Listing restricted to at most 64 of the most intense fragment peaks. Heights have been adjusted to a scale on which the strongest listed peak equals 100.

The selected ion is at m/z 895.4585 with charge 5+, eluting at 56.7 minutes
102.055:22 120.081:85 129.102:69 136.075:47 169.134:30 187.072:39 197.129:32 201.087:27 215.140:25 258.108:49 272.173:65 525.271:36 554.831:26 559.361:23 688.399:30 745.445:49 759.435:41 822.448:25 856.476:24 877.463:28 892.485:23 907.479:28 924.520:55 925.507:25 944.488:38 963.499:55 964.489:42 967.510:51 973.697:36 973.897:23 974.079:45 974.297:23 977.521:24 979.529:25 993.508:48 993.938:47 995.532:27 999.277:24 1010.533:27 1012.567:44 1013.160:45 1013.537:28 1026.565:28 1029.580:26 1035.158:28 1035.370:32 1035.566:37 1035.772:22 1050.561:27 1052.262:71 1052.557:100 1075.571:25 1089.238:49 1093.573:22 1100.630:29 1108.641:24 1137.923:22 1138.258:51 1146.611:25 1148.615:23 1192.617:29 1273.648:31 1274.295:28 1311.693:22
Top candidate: GEAATLIENYFTQFPVVKSFMEDLVHKAEQAGYAETLLGR
Probability: 0.60
Precursor neutral mass: 4472.256 Da
Peak assignments:
ion	m/z
imm. F	120.081
y26+++	963.499
y30+++ iso1	1138.258
b3	258.108
imm. Y	136.075
y7	759.435
b2	187.072
b6-H2O	525.271
y6	688.399
y10	1050.561
y9	979.529
y18-NH3++	977.521
y5	559.361
y30+++	1137.923
imm. E	102.055

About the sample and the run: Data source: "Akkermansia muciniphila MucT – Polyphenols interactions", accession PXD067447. The specimen is from Akkermansia muciniphila ATCC BAA-835. Experimental condition: strain: MucT (ATCC BAA-835); material: cells; medium: basal medium; treatment: vehicle control; time: 12 h. Protein digestion was performed with trypsin. Data were collected with HCD fragmentation on Orbitrap Exploris 480.